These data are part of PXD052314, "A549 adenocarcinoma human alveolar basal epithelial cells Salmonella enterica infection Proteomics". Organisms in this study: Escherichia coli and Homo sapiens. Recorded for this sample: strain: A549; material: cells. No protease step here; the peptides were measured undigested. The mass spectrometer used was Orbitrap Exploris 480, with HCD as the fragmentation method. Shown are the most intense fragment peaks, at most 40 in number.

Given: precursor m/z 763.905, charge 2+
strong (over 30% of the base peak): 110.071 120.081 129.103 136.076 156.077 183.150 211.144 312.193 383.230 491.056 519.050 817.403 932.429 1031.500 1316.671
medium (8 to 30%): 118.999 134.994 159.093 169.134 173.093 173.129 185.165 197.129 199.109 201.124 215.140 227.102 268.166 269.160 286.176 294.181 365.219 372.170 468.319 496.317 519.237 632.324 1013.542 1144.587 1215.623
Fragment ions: 156.077 y1 | 269.160 y2 | 372.170 y3 | 519.237 y4 | 632.324 y5 | 817.403 y7 | 932.429 y8 | 1031.500 y9 | 1144.587 y10 | 1215.623 y11 | 1316.671 y12 | 211.144 b2 | 312.193 b3 | 383.230 b4 | 496.317 b5 | 294.181 b3-18 | 365.219 b4-18 | 183.150 a2 | 468.319 a5 | 173.093 internal TA | 197.129 internal LT-18 | 215.140 internal LT | 268.166 internal LTA-18 | 286.176 internal LTA | 110.071 Imm-H | 120.081 Imm-F
Best match: PLTALVDGQIFCLH, 99%
Modified residues: none
Share of listed intensity explained: 70%
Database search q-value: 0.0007
Order not fixed by the main ion series: P1-L2, G8-Q9